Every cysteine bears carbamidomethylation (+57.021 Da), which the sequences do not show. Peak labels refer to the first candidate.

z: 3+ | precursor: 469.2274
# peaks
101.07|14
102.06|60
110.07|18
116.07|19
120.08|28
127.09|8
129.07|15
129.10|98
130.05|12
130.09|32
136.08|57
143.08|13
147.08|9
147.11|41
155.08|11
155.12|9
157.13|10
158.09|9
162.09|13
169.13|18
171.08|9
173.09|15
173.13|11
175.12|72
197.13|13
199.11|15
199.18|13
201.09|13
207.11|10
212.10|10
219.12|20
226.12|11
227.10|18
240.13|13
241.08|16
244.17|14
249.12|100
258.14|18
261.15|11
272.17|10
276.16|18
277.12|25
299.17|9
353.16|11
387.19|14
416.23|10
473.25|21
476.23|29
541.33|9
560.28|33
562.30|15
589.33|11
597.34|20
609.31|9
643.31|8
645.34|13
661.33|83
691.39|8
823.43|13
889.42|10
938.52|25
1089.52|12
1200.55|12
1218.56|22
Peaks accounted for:
147.11 → y1
276.16 → y2
476.23 → y4
589.33 → y5
129.10 → y1-H2O
130.09 → y1-NH3
258.14 → y2-H2O
387.19 → y3-H2O
102.06 → Imm-E
Peptide matches:
  KTAEEEELAEEK 0.90
PTMs: none; Elemental formula: C58H96N14O26; Theoretical neutral mass: 1404.6620 Da; Explained intensity: 24%

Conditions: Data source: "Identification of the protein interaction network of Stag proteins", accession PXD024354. The sample was taken from Homo sapiens. Recorded for this sample: strain: HCT116 RAD21-mAID-mClover OsTIR1; material: chromatin-bound protein immunoprecipitate. Digestion enzyme: trypsin. Mass spectrometer: Q Exactive. Fragments with a clear isotope pattern were recalculated as singly charged ions.